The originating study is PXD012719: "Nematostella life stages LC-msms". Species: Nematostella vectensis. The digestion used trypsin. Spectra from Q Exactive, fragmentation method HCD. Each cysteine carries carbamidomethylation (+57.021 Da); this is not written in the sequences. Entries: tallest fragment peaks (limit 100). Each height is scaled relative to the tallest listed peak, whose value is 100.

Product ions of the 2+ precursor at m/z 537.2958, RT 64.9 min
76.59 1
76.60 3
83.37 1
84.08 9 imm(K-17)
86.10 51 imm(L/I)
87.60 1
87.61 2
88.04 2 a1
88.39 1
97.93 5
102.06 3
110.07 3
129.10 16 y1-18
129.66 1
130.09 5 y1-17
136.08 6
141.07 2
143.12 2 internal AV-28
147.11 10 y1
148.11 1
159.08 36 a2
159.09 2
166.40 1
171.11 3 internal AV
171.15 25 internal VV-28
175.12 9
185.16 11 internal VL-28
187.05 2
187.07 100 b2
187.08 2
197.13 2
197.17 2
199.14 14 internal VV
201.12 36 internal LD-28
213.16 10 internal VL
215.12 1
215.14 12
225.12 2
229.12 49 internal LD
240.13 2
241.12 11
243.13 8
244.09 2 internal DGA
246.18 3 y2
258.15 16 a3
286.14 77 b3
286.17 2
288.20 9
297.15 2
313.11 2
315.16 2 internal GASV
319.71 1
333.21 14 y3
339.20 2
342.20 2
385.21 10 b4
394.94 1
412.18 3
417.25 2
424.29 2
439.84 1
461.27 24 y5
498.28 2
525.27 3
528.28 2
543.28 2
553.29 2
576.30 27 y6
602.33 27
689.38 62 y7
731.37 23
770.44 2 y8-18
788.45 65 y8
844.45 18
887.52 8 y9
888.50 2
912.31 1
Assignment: DAVVLDGASVK
Assignment confidence: 99%
Theoretical neutral mass: 1072.5764 Da
Mass error: +0.6 ppm
Matched intensity: 78%
Bond coverage: 8 of 10
Species: Nematostella vectensis
Peptide ends: one end was not made by the enzyme